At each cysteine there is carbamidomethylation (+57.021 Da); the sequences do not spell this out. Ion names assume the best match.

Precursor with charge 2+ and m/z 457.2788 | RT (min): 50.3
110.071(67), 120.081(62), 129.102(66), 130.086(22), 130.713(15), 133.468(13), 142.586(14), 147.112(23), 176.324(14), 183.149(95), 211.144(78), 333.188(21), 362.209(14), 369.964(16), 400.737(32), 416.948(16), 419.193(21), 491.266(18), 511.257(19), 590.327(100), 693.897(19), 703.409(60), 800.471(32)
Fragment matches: y1 +K = 147.11 | y2 +W = 333.19 | y4 +AS = 491.27 | y5 +V = 590.33 | y6 +L = 703.41 | y7 +P = 800.47 | y7++ = 400.74 | b2 +LP = 211.14 | y1-H2O = 129.10 | y1-NH3 = 130.09 | a2 = 183.15
Putative IDs: {"LPLVASWK": "near certain, 99%"}
Mods: none
Calculated mass: 912.5433 Da
Precursor error: -0.3 ppm
Backbone bonds with an ion: 6 of 7
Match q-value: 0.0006
Protein's organism: Homo sapiens
Precursor neutral mass: 912.543 Da
Stretches of unproven order: A5-S6

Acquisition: Sample species: Homo sapiens. Protein cleavage by trypsin. Measurements were performed with Q Exactive HF as the instrument.